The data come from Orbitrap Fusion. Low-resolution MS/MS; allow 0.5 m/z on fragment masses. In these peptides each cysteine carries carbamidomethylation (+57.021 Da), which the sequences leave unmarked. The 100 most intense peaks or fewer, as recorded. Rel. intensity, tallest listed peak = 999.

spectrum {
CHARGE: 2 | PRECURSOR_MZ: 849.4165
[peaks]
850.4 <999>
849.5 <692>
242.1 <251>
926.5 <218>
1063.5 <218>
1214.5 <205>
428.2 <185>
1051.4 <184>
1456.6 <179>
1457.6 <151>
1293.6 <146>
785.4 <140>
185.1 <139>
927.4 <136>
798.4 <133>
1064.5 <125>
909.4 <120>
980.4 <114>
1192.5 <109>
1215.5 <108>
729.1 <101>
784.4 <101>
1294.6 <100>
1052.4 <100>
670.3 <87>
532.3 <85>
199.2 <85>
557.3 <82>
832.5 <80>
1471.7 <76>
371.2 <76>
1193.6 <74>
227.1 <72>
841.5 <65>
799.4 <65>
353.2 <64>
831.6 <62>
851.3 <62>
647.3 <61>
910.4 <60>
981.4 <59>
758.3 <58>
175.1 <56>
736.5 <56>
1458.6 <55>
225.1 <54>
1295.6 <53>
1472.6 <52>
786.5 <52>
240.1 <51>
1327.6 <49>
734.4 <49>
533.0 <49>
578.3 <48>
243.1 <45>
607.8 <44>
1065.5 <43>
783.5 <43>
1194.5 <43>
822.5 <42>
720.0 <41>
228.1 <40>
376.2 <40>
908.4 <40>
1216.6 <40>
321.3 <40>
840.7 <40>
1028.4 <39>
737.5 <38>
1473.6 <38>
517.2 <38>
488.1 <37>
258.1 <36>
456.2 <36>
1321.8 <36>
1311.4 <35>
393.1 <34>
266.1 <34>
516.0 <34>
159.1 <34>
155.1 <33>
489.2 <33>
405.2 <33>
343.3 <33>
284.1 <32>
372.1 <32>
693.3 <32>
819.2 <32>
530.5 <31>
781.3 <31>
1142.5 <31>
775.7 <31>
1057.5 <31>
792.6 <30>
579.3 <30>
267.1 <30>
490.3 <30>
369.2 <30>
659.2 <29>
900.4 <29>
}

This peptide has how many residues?
The peptide has 13 residues.

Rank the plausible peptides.
LQYTEHQQLEGWR[+10.0083] (confident)

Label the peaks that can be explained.
m/z 159.1: Imm-W
m/z 185.1: y(1)
m/z 225.1: b(2)-17
m/z 242.1: b(2)
m/z 353.2: y(2)-18
m/z 371.2: y(2)
m/z 405.2: b(3)
m/z 428.2: y(3)
m/z 488.1: b(4)-18
m/z 532.3: y(8)(2+)
m/z 557.3: y(4)
m/z 647.3: y(10)(2+)
m/z 670.3: y(5)
m/z 729.1: y(11)(2+)
m/z 781.3: y(6)-17
m/z 798.4: y(6)
m/z 799.4: y(6) 13C
m/z 840.7: p-18(2+)
m/z 900.4: b(7)
m/z 908.4: y(7)-18
m/z 926.5: y(7)
m/z 927.4: y(7) 13C
m/z 1028.4: b(8)
m/z 1063.5: y(8)
m/z 1064.5: y(8) 13C
m/z 1192.5: y(9)
m/z 1193.6: y(9) 13C
m/z 1293.6: y(10)
m/z 1294.6: y(10) 13C
m/z 1327.6: b(11)
m/z 1456.6: y(11)
m/z 1457.6: y(11) 13C

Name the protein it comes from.
Transcription factor CP2-like protein 1 (TFCP2L1, Q9NZI6), residues 109 to 121; it is shared, with other genes numbering 1.

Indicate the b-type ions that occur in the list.
b2, b3, b7, b8 and b11.